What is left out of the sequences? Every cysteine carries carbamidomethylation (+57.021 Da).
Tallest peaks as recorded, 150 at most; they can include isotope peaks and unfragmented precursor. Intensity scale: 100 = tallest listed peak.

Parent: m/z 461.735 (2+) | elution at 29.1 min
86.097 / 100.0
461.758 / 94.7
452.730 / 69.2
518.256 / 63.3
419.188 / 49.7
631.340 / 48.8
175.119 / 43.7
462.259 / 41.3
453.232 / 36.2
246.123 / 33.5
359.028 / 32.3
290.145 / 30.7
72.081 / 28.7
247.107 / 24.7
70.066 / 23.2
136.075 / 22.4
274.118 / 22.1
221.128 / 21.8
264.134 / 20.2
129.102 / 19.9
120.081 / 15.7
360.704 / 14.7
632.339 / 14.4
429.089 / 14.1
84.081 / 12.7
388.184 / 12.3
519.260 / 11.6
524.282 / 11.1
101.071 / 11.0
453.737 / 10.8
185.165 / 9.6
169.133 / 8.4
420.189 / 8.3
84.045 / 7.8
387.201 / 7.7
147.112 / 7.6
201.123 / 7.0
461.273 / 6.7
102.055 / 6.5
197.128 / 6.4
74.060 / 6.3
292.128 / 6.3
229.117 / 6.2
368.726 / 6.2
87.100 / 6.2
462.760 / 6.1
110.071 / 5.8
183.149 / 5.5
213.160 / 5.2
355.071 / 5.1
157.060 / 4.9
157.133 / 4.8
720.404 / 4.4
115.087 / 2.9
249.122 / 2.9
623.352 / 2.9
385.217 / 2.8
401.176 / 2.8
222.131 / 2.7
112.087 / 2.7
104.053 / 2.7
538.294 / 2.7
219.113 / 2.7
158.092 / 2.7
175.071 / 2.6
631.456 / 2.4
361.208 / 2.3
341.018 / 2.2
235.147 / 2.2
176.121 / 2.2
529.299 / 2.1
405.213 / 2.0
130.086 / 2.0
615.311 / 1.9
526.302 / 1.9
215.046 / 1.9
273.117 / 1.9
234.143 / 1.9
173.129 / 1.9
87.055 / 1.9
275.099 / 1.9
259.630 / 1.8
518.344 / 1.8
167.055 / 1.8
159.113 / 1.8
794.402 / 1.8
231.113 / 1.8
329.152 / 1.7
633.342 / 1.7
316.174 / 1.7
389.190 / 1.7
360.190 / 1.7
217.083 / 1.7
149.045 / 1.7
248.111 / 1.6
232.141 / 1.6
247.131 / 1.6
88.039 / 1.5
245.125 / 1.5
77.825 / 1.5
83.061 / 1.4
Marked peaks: 175.119 [y1 +R], 290.145 [y2 +D], 419.188 [y3 +E], 518.256 [y4 +V], 259.630 [y4^2], 631.340 [y5 +L], 316.174 [y5^2], 794.402 [y6 +Y], 292.128 [b2 +QY], 405.213 [b3 +L], 158.092 [y1-NH3], 273.117 [y2-NH3], 401.176 [y3-H2O], 274.118 [b2-H2O], 275.099 [b2-NH3], 387.201 [b3-H2O], 388.184 [b3-NH3], 615.311 [b5-H2O], 101.071 [a1], 264.134 [a2], 452.730 [precursor-H2O^2], 185.165 [int(LV-CO)], 201.123 [int(VE-CO)], 213.160 [int(LV)], 229.117 [int(VE)], 72.081 [imm. V], 84.045 [imm. E-H2O], 86.097 [imm. L/I], 88.039 [imm. D], 102.055 [imm. E], 112.087 [imm. R-NH3], 136.075 [imm. Y], 87.100 [imm. L/I M+1], 176.121 [y1 M+1], 389.190 [b3-NH3 M+1], 420.189 [y3 M+1], 453.232 [precursor-H2O^2 M+1], 453.737 [precursor-H2O^2 M+2], 519.260 [y4 M+1], 632.339 [y5 M+1], 633.342 [y5 M+2]
Putative peptide: QYLVEDR, 99%
Mods: none | Share of listed intensity explained: 58% | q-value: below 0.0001 | Neutral mass: 921.455 Da | Order not shown by the fragments: none

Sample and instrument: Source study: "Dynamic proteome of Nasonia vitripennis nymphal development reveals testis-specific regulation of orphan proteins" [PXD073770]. The sample comes from Nasonia vitripennis. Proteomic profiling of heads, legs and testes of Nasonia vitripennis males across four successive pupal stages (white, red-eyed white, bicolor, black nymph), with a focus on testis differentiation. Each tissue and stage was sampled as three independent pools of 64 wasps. enzyme=trypsin. Analysis was carried out on Q Exactive HF.